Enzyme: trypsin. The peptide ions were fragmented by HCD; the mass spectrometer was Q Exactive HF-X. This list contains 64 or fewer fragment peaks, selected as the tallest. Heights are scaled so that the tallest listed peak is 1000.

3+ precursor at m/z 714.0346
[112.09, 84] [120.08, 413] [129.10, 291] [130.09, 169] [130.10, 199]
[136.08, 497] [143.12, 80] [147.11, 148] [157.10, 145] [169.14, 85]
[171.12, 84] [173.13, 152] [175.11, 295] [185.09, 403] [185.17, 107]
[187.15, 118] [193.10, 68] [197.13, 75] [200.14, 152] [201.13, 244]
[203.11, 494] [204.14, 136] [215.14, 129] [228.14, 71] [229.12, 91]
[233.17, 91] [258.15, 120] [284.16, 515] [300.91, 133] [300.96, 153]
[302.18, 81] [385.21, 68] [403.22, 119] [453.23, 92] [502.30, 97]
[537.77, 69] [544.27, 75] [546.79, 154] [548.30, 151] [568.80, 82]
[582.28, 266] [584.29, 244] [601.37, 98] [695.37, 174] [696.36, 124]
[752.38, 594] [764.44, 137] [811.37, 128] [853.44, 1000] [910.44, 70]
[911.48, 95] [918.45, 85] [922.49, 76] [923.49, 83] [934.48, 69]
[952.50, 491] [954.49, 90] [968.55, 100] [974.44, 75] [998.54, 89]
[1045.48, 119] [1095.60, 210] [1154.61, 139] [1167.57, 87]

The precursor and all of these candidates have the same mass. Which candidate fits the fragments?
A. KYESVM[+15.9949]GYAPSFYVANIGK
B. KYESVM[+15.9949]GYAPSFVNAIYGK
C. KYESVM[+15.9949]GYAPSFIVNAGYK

A, peptide KYESVM[+15.9949]GYAPSFYVANIGK. Looking at matched b and y ions, we get 11 for A, 9 for B and 8 for C.

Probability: 0.90
Peak assignments: Imm-F 120.08 | y1-18 129.10 | y1-17 130.09 | Imm-Y 136.08 | y1 147.11 | y2 204.14 | y5 502.30 | y10^2 548.30 | y6 601.37 | y7 764.44 | b7 811.37 | b8-64 910.44 | b8 974.44 | y9 998.54 | b9 1045.48 | y10 1095.60